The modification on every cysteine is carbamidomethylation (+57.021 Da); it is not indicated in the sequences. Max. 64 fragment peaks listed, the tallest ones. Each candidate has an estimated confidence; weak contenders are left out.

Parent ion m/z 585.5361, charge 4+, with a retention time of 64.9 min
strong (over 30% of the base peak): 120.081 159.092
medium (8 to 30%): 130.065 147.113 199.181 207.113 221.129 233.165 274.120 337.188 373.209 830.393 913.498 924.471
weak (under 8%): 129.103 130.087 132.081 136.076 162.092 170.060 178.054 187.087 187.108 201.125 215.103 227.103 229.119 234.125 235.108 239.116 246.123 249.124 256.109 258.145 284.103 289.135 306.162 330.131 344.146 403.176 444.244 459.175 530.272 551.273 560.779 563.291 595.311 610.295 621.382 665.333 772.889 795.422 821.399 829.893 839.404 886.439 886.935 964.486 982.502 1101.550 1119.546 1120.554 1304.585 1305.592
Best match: unassigned
Neutral mass: 2338.115 Da

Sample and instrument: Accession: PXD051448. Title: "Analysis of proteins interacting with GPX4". Sample source (organism): Homo sapiens. Sample details: strain: A375; material: cell lysate; genotype: empty vector; extract: anti-Flag immunoprecipitation. Digestion protease: trypsin. How were the spectra acquired? On LTQ Orbitrap, using HCD.